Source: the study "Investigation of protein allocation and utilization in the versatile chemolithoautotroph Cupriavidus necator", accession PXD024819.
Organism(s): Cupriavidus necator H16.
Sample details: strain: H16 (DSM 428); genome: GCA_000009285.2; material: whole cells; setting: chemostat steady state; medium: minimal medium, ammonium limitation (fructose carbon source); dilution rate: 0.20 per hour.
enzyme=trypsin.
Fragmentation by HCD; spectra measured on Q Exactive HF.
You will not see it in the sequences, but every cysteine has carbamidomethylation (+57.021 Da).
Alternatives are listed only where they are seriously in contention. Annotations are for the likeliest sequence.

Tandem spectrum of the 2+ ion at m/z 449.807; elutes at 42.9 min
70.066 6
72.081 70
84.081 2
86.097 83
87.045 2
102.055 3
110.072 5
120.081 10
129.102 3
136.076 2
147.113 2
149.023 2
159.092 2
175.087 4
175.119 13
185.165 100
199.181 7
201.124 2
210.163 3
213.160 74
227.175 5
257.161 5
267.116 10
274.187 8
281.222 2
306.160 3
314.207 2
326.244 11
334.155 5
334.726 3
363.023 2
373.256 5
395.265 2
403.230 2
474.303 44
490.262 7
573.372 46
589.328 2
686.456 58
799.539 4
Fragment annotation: Imm-V 72.081, Imm-L/I 86.097, y1 175.119, a2 185.165, int. LL-CO 199.181, int. VT 201.124, b2 213.160, int. LL 227.175, y2-NH3 257.161, y2 274.187, int. LVT 314.207, b3 326.244, y6-H2O^2 334.726, y3 373.256, y4 474.303, y5 573.372, y6 686.456, y7 799.539
Candidate: VLLVTVVR (99%)
PTMs: none | Chemical formula: C42H79N11O10 | Intensity explained: 87% | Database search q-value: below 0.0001 | From protein: Xanthine and CO dehydrogenase, maturation factor (coxF, Q0KEI8) | Order not shown by the fragments: none